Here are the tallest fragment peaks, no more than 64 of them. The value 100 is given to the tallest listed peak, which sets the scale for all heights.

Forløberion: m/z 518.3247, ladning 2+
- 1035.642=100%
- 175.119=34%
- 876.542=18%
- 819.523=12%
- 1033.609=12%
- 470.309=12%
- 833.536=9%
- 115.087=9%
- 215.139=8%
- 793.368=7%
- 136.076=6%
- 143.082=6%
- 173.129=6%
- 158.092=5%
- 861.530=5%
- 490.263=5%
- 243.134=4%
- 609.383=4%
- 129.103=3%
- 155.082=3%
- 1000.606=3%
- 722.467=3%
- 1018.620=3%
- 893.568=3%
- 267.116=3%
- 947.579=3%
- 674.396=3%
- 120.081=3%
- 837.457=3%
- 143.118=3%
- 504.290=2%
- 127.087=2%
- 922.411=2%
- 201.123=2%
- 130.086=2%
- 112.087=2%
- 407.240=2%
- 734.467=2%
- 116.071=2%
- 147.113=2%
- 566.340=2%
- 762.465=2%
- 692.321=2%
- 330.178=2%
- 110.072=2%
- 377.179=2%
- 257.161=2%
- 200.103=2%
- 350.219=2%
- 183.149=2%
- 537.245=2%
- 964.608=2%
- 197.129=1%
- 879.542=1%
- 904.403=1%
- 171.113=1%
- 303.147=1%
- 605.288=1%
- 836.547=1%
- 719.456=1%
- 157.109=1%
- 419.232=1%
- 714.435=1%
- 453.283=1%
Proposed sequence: AAGPLRPVVR
Confidence: 0.99
Mods: none | Formula: C46H82N16O11 | Calculated monoisotopic mass: 1034.6349 Da | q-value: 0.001 | Termini: one end was not made by the enzyme | Order not shown by the fragments: P4-R6, P7-V8
Interpreted peaks: p at 1035.642, y1 at 175.119, y8-NH3 at 876.542, y7-NH3 at 819.523, y4 at 470.309, a9 at 833.536, a2 at 115.087, b2 at 143.082, y1-NH3 at 158.092, b9 at 861.530, y5-NH3 at 609.383, y6-NH3 at 722.467, y8 at 893.568, y9-NH3 at 947.579, imm. R-NH3 at 112.087, a8 at 734.467, b6 at 566.340, b8 at 762.465, y2-NH3 at 257.161, b3 at 200.103, y9 at 964.608, y7 at 836.547, y1-H2O at 157.109, y4-NH3 at 453.283

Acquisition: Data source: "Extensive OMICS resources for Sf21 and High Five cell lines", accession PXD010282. Species in the dataset: Spodoptera frugiperda and Trichoplusia ni. Sample conditions: strain: Sf21; material: cells; extract: tryptic peptides, high pH reversed-phase prefractionated; method: MaxQuant Andromeda peak list, HCD FTMS. The peptides result from digestion with trypsin. Multiply charged fragments may be listed at their singly charged m/z, since the data were charge-deconvoluted.